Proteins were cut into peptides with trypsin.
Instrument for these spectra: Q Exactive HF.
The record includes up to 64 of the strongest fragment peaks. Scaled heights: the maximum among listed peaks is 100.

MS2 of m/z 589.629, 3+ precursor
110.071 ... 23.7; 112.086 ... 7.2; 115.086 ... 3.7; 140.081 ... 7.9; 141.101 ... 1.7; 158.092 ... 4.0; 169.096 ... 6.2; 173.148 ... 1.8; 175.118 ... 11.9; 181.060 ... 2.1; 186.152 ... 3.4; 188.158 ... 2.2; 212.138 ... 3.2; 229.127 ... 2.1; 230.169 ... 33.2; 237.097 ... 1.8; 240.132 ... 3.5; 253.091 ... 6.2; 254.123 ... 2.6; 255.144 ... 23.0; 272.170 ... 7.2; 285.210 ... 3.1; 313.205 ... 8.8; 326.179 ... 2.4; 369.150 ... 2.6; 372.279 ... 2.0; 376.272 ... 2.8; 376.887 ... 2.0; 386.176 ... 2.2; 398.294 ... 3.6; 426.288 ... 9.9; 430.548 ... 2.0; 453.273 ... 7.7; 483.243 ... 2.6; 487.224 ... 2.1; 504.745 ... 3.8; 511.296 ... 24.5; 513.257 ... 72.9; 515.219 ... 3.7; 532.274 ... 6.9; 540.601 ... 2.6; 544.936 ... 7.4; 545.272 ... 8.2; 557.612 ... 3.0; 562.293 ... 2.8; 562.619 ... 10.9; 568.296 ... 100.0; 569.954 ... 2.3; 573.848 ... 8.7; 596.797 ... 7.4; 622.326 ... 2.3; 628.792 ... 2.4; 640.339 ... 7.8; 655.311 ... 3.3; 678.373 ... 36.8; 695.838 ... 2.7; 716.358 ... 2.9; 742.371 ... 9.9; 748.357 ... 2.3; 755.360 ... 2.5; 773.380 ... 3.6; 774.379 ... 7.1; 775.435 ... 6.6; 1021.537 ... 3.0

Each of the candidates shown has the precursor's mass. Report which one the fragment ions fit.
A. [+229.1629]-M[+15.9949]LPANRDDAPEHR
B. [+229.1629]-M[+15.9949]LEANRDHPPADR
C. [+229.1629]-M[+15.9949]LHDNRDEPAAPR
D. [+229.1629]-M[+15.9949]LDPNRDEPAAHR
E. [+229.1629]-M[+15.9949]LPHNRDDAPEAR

The answer is C.

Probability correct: 0.99
Peak assignments:
- y1, 175.12
- y2, 272.17
- y5, 511.30
- y6, 640.34
- y7, 755.36
- y9++, 513.26
- y12++, 695.84
- b4, 742.37
- b8++, 628.79
- b11++, 748.36
- y1-NH3, 158.09
- y2-NH3, 255.14
- y3-NH3, 326.18
- y6-H2O, 622.33
- y9-NH3++, 504.75
- b2-CH4SO, 426.29
- b4-CH4SO, 678.37
- p-CH4SO+++, 568.30
- internal PAA, 240.13
- internal DNR, 386.18
- internal NRDE, 515.22
- imm(H), 110.07
- imm(R-NH3), 112.09
- tag ion, 230.17